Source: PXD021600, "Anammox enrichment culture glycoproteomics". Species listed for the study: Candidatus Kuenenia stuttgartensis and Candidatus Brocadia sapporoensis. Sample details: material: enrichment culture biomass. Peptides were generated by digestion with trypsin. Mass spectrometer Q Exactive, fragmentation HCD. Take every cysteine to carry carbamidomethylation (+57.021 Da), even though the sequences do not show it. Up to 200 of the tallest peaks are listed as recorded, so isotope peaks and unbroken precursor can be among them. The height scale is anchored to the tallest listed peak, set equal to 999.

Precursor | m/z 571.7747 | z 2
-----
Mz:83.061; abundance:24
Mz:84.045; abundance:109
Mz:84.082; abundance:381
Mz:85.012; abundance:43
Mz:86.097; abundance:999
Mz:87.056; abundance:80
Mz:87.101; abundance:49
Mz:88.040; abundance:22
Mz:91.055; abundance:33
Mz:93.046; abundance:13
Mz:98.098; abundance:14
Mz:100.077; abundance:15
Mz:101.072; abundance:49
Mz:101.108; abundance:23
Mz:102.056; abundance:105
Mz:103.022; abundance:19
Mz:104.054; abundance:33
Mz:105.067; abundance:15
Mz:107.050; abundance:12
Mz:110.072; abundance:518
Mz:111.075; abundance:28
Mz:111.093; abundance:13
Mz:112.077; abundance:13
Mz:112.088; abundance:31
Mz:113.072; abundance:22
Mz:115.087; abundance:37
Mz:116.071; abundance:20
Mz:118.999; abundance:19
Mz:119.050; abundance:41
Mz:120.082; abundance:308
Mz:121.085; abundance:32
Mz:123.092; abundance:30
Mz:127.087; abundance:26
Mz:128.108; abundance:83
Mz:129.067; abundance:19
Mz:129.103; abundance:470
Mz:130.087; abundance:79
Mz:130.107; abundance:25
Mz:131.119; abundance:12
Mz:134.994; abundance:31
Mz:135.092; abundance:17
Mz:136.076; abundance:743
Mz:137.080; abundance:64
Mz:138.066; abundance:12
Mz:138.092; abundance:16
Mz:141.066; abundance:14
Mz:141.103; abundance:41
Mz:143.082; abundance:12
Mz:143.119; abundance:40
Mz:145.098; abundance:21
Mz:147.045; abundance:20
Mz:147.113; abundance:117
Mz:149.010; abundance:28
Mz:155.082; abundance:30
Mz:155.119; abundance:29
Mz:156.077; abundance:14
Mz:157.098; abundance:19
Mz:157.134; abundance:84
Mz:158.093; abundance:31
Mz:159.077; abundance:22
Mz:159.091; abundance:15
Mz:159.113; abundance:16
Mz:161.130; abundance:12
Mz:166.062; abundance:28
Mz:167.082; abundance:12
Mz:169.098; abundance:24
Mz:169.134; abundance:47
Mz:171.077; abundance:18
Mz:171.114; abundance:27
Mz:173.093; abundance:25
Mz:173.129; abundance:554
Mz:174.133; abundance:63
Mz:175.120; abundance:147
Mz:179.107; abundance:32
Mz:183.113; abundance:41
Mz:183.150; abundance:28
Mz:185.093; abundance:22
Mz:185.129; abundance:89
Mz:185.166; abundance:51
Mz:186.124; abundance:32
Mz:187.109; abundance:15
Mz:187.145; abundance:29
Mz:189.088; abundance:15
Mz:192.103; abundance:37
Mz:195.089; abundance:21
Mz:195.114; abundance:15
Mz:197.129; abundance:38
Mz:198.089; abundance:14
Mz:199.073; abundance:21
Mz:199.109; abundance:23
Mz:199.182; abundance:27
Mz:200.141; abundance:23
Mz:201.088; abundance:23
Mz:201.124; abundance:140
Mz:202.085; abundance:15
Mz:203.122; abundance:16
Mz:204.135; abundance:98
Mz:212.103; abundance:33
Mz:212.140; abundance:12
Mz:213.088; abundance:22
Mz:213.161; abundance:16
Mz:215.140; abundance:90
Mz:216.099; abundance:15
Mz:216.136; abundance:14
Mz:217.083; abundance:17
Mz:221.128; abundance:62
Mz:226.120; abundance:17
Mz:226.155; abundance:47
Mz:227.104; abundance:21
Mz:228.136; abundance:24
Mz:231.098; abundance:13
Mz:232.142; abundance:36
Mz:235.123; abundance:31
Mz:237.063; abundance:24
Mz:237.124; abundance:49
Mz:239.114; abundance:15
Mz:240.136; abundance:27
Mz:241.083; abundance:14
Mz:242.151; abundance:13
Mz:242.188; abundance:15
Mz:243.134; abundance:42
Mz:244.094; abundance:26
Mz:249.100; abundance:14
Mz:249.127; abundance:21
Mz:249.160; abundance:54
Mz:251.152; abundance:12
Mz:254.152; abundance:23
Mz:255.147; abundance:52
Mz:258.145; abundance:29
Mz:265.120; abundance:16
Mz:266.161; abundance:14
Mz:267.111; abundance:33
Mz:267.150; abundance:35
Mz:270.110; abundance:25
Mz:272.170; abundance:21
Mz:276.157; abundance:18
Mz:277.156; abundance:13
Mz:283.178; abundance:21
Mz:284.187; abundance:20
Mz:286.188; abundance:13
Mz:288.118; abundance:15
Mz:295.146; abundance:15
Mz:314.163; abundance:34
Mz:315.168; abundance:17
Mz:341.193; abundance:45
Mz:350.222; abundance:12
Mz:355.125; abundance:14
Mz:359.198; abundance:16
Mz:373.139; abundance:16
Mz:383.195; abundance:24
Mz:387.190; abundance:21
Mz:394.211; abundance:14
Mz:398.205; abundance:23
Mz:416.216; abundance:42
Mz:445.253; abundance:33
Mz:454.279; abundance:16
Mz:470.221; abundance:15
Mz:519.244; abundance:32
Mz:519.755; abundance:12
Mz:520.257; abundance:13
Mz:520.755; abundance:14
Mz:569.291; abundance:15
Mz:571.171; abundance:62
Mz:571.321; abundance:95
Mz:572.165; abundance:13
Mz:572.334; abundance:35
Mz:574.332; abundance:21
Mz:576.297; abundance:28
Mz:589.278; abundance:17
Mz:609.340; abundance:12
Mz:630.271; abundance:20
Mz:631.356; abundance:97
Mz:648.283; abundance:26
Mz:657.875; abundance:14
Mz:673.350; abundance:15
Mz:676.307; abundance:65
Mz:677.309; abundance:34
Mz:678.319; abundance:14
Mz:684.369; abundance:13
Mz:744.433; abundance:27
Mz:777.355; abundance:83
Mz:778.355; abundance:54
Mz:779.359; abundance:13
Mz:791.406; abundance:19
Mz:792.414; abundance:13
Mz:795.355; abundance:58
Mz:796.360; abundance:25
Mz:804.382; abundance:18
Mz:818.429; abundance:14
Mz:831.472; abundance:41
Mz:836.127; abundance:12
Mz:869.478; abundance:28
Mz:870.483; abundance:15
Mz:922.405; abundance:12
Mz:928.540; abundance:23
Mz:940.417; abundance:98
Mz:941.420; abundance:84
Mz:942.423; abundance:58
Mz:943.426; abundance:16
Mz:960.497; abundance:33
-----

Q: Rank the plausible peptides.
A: VTFFENEEK 99%

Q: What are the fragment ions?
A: 84.045 = immonium E-18, 84.082 = immonium K-17, 87.056 = immonium N, 101.108 = immonium K, 102.056 = immonium E, 120.082 = immonium F, 121.085 = immonium F isotope, 129.103 = y1-18, 130.087 = y1-17, 130.107 = y1-18 isotope, 147.113 = y1, 173.129 = a2, 174.133 = a2 isotope, 183.113 = b2-18, 201.124 = b2, 258.145 = y2-18, 276.157 = y2, 387.190 = y3-18, 519.244 = y4, 630.271 = y5-18, 648.283 = y5, 795.355 = y6, 796.360 = y6 isotope

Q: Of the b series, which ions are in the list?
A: b2.